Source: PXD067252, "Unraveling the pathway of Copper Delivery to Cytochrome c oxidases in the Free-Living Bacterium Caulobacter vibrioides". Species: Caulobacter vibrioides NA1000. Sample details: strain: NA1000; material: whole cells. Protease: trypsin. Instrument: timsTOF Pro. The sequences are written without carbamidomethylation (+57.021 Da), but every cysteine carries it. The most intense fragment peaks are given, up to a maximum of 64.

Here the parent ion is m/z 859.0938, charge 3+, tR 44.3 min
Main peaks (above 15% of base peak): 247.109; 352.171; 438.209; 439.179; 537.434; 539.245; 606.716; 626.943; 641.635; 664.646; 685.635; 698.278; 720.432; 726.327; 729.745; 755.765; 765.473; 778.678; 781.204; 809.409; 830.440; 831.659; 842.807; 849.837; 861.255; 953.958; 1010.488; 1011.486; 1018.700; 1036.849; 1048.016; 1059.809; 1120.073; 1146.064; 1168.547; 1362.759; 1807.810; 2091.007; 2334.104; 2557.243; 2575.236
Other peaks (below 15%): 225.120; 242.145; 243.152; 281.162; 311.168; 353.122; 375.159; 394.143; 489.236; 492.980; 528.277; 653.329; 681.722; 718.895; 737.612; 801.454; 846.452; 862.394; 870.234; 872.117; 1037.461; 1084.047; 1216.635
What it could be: {"QLGGEALVSLIVEESHTCYQGER": 0.90}
Modifications: only the fixed ones
Chemical formula: C109H175N31O39S
Share of listed intensity explained: 30%
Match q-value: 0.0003
Protein: 7-cyano-7-deazaguanine synthase (queC, B8H3X3)
Location: 184-206
Protein's organism: Caulobacter vibrioides
Measured neutral mass: 2574.260 Da
Residues the ladder does not order: Q1-L2, G3-E5, S9-V12, E13-Y19, Q20-R23
Annotation:
2334.104,y21
2091.007,y18
2575.236,p
1807.810,y15
953.958,y16^2
1010.488,y17^2
698.278,y11^2
539.245,b6-NH3
225.120,b2-NH3
281.162,b3-H2O
242.145,b2
489.236,y4